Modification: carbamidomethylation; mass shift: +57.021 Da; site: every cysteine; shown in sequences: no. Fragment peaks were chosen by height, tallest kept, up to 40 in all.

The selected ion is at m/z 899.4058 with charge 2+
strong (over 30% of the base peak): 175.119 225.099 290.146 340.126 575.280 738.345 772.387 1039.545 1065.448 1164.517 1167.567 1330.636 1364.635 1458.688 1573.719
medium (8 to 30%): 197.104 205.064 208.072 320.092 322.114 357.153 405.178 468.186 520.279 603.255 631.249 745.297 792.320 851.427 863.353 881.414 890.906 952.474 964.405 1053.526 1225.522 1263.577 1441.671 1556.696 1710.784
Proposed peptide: SHDQYNTTIYGLDDR (firm, 99%)
Calculated monoisotopic mass: 1796.7966 Da
Share of listed intensity explained: 63%
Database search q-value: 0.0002
Neutral mass: 1796.797 Da
Peak labels:
  175.119 y1
  290.146 y2
  405.178 y3
  575.280 y5
  738.345 y6
  851.427 y7
  952.474 y8
  1053.526 y9
  1167.567 y10
  1330.636 y11
  1458.688 y12
  1573.719 y13
  1710.784 y14
  225.099 b2
  340.126 b3
  468.186 b4
  631.249 b5
  745.297 b6
  1441.671 y12-17
  1556.696 y13-17
  322.114 b3-18
  197.104 a2
  603.255 a5

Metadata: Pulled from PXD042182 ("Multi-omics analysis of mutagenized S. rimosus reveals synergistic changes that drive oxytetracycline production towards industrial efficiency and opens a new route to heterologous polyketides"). Organism: Streptomyces rimosus subsp. rimosus. Conditions of this sample: material: cells. Proteins were cut into peptides with trypsin. The instrument used was Q Exactive HF. Fragment m/z values are singly charged equivalents where a charge could be assigned, and as recorded otherwise.